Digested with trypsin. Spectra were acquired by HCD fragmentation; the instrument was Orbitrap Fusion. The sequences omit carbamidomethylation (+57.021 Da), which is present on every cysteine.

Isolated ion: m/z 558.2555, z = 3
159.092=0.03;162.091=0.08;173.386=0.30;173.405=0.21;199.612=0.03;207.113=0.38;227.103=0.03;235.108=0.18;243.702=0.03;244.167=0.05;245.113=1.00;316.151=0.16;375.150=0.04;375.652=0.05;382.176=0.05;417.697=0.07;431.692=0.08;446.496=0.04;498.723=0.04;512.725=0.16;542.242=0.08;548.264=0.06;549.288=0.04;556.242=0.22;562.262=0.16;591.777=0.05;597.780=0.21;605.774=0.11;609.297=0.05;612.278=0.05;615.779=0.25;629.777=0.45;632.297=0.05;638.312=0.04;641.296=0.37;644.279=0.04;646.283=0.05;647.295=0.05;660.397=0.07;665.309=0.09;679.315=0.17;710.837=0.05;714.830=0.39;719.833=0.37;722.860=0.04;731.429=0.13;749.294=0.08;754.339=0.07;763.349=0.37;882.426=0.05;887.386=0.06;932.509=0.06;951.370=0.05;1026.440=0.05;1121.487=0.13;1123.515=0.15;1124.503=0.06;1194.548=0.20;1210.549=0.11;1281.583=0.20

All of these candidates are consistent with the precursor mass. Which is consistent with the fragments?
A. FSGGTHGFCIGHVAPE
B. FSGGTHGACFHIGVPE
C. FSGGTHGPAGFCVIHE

Option A. Totals of matched b and y ions: 14 for A, 7 for B and 5 for C.

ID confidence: near certain, 99%
Annotation:
207.113 → a2
227.103 → y2-H2O
235.108 → b2
245.113 → y2
316.151 → y3
609.297 → y6
612.278 → y11++
629.777 → b12++
644.279 → b7
679.315 → b13++
710.837 → y14-H2O++
714.830 → b14++
719.833 → y14++
754.339 → b15-H2O++
763.349 → b15++
882.426 → y8
951.370 → b9
1121.487 → b11